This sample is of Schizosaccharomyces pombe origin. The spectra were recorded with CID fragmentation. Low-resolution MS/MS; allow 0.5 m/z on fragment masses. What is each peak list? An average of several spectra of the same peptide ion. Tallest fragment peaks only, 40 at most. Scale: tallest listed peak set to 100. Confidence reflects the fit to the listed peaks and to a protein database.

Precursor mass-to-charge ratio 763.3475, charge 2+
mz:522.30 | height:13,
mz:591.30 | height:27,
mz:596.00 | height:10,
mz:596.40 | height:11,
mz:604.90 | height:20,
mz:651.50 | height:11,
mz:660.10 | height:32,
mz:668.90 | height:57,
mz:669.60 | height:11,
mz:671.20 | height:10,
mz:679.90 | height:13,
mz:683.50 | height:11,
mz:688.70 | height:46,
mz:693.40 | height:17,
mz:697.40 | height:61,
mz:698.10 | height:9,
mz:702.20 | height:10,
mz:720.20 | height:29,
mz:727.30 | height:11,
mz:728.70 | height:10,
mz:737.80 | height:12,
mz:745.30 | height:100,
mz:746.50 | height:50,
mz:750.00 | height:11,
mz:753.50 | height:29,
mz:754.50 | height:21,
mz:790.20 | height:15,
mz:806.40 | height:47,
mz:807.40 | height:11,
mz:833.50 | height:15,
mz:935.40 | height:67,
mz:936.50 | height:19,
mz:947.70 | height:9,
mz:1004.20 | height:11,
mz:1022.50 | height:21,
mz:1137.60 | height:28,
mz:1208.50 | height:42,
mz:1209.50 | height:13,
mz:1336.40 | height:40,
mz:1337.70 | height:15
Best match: HVGDLGNLESDAQGN
P(correct): 0.99
Alternatives: nothing close
Mods: none
Intensity explained: 54%
Taxon: Schizosaccharomyces pombe
Marked peaks:
m/z 522.30: b5
m/z 591.30: y6
m/z 604.90: b12^2
m/z 668.90: b13^2
m/z 693.40: b7
m/z 697.40: b14^2
m/z 702.20: y7-H2O
m/z 720.20: y7
m/z 806.40: b8
m/z 807.40: b8 M+1
m/z 833.50: y8
m/z 935.40: b9
m/z 936.50: b9 M+1
m/z 1022.50: b10
m/z 1137.60: b11
m/z 1208.50: b12
m/z 1209.50: b12 M+1
m/z 1336.40: b13